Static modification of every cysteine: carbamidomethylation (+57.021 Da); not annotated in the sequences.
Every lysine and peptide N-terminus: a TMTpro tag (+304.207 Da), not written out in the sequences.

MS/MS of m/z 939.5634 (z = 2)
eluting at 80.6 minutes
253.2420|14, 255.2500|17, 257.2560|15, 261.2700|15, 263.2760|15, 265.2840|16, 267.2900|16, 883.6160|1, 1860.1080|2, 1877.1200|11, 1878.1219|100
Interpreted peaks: 883.6160 is y2; 1878.1219 is precursor
What it could be:
1. NISFNDKK (60%)

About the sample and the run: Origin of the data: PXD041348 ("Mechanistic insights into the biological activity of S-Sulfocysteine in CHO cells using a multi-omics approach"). The origin of the sample is Cricetulus griseus. The sample: run type: fraction series; strain: CHO-K1 GS; material: cells; extract: tryptic peptides, high pH reversed-phase fraction; fraction: fraction 4. Proteins were digested with trypsin. Instrument: timsTOF Pro.